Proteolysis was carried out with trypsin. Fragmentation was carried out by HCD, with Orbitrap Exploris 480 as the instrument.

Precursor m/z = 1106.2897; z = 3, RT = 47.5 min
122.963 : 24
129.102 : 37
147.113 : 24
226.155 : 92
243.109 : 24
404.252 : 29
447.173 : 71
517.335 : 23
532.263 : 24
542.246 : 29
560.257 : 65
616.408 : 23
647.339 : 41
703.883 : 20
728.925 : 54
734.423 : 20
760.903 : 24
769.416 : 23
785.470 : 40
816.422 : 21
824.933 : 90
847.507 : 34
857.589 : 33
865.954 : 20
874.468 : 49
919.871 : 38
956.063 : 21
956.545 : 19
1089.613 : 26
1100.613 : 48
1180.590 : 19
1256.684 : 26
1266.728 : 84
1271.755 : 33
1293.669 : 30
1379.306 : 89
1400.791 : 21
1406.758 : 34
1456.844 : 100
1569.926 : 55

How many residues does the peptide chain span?
Number of residues: 31.

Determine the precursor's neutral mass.
By the relation M = (m/z − 1.00728) × 3, M is 3315.847 Da.

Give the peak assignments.
147.11 y1 +K; 404.25 y4 +SAV; 517.34 y5 +L; 616.41 y6 +V; 857.59 y8 +KI; 1271.76 y12; 1456.84 y14 +GQ; 728.93 y14++; 1569.93 y15 +I; 785.47 y15++; 1266.73 y24++; 1379.31 y26++ +PK; 447.17 b4; 560.26 b5 +L; 1180.59 b11; 1293.67 b12 +L; 647.34 b12++; 1406.76 b13 +I; 703.88 b13++; 760.90 b14++ +N; 824.93 b15++ +Q; 874.47 b16++ +V; 129.10 y1-H2O; 542.25 b5-H2O; 816.42 b15-NH3++; 865.95 b16-NH3++; 532.26 a5; 1100.61 precursor-NH3+++; 226.16 internal-PK; 243.11 internal-NQ

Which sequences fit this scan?
* TTDELPKPSPNLINQVIGQDEAVKIVLSAVK	99%